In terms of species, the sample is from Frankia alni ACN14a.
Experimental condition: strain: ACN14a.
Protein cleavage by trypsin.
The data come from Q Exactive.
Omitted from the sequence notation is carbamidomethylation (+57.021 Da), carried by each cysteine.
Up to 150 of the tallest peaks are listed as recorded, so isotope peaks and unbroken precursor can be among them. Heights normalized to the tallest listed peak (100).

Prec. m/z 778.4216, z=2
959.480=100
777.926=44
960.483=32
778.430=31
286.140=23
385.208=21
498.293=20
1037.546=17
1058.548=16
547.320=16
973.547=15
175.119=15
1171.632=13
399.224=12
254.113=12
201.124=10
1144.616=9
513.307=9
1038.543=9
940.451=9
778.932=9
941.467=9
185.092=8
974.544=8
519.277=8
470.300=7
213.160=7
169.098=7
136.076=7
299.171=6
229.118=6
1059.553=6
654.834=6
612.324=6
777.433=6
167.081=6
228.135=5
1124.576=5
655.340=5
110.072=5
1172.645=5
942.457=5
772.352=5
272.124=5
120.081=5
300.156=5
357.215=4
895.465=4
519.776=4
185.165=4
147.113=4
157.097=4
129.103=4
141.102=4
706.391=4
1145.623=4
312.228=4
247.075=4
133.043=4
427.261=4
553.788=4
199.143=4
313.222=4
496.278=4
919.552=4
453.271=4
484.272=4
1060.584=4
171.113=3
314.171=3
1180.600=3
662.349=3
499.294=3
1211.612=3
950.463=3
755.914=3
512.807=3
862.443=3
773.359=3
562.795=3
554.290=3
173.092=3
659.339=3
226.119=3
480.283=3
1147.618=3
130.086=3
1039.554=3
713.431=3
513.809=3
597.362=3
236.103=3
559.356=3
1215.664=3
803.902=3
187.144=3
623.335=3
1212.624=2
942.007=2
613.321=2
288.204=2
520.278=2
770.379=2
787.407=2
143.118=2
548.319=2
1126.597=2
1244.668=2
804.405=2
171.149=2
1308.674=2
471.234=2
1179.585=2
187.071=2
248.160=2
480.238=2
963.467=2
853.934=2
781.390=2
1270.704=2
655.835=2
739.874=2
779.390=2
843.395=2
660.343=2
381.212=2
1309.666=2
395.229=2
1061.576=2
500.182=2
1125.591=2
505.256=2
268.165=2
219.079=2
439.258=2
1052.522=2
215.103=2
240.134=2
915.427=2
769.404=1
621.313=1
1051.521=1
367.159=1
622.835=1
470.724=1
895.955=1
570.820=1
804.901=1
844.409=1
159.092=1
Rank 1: ADVVLVPAEDGTITR
Match confidence: 0.99
Mods: none | Elemental formula: C67H114N18O24 | Backbone bonds with an ion: 8 of 14 | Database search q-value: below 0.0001 | Species: Frankia alni | Precursor neutral mass: 1554.829 Da | Order not fixed by the main ion series: A1-D2, P7-E9, G11-T14
Assigned peaks:
| m/z | ion |
|---|---|
| 141.102 | int. PA-CO |
| 169.098 | int. PA |
| 171.149 | int. VV-CO |
| 175.119 | y1 |
| 185.165 | int. VL-CO |
| 187.071 | b2 |
| 199.143 | int. VV |
| 213.160 | int. VL |
| 215.103 | int. DV |
| 268.165 | int. VPA |
| 286.140 | b3 |
| 312.228 | int. VVL |
| 314.171 | int. DVV |
| 357.215 | a4 |
| 385.208 | b4 |
| 470.300 | a5 |
| 471.234 | y9-H2O(2+) |
| 480.283 | b5-H2O |
| 498.293 | b5 |
| 499.294 | b5 M+1 |
| 547.320 | y5 |
| 548.319 | y5 M+1 |
| 597.362 | b6 |
| 662.349 | y6 |
| 844.409 | y8-H2O |
| 941.467 | y9-H2O |
| 942.457 | y9-NH3 |
| 959.480 | y9 |
| 960.483 | y9 M+1 |
| 1058.548 | y10 |
| 1059.553 | y10 M+1 |
| 1171.632 | y11 |
| 1172.645 | y11 M+1 |
| 1270.704 | y12 |